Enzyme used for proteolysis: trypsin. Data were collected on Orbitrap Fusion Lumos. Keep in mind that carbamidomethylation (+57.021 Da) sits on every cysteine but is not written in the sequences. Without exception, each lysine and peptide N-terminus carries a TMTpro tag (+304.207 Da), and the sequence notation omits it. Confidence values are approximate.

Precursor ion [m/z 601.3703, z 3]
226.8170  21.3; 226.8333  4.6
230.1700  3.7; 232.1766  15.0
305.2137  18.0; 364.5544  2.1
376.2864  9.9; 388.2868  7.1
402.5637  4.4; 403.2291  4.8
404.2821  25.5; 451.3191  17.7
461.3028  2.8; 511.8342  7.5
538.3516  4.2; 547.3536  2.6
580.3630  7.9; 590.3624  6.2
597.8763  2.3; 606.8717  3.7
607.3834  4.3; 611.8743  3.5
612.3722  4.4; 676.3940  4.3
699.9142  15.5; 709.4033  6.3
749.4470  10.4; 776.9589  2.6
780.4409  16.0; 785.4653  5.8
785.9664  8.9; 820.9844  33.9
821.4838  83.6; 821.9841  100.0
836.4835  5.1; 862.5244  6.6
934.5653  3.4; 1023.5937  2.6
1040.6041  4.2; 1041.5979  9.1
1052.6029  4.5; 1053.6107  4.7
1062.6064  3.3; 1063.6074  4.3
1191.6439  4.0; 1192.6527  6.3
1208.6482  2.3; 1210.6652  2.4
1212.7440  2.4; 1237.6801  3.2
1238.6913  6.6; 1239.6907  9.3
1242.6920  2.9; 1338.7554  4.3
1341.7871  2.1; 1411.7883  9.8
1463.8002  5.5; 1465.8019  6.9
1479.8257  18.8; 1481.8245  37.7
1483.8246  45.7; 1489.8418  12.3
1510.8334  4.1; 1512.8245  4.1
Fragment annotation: 451.3191 [y1]; 580.3630 [y2]; 709.4033 [y3]; 780.4409 [y4]; 1212.7440 [y5]; 606.8717 [y5 2+]; 699.9142 [y6 2+]; 404.2821 [b1]; 590.3624 [b2]; 511.8342 [b3 2+]; 547.3536 [b4 2+]; 611.8743 [b5 2+]; 676.3940 [b6 2+]; 538.3516 [b4-H2O 2+]; 376.2864 [a1]; 305.2137 [intact tag]; 612.3722 [b5 2+ M+1]
Assignment: VWKAEEK [confident]
Formula: C65[13C]21H139N13[15N]6O21; Intensity explained: 22%; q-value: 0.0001; Order not fixed by the main ion series: none